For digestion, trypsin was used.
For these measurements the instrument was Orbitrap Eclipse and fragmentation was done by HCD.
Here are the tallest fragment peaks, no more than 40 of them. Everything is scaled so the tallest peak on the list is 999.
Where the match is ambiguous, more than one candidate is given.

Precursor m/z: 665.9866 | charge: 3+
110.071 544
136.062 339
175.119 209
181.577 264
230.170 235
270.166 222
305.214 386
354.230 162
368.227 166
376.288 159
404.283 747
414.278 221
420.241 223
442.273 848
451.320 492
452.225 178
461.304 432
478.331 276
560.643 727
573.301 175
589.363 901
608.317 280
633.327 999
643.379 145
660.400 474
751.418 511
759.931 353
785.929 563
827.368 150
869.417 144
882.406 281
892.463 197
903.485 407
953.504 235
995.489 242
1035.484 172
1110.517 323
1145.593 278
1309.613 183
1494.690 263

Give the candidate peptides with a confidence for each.
[+304.2071]-VGQAQDILRTDS[+79.9663]HDG (confidence 95%)

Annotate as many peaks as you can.
imm. H at 110.07, cleaved tag at 305.21, a1 at 376.29, b1 at 404.28, b2 at 461.30, b3 at 589.36, precursor-H3PO4+++ at 633.33, b9++ at 643.38, b4 at 660.40, b11++ at 751.42, b12-H3PO4++ at 785.93, y8-H3PO4 at 882.41, b6 at 903.49, y9-H3PO4 at 995.49, y10-H3PO4 at 1110.52, y12-H3PO4 at 1309.61, y14-H3PO4 at 1494.69

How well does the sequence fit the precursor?
Since the calculated m/z is 665.9867, the error works out to -0.2 ppm.

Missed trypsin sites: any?
Missed sites: 1, after R9.

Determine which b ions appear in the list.
b1, b2, b3, b4, b6, b9 and b11.